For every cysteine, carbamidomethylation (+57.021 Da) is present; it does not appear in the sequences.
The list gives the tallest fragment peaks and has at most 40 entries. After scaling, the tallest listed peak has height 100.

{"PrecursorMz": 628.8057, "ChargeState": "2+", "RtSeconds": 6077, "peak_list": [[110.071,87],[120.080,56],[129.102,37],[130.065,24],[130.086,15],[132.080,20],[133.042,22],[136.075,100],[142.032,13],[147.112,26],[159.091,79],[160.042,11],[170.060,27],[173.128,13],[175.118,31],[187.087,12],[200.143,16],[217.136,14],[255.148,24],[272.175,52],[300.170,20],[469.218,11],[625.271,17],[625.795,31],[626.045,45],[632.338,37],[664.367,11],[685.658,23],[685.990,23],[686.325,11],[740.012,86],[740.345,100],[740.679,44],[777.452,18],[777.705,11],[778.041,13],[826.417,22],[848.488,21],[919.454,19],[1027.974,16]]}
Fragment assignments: 147.112: y1 +K; 632.338: y5; 625.271: b5; 129.102: y1-H2O; 130.086: y1-NH3; 217.136: a2; 110.071: immonium H; 136.075: immonium Y
Assignment: MLDHQPPQYK
How sure: 0.40
Alternatives: n/a
Measured neutral mass: 1255.597 Da

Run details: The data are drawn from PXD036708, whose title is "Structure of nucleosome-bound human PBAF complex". organism=Homo sapiens. Conditions of this sample: strain: Expi293F; material: purified recombinant PBAF complex bound to acetylated nucleosome; treatment: DSS cross-linking with ADP-BeF3. Protein digestion was performed with trypsin. Acquired on Q Exactive with HCD.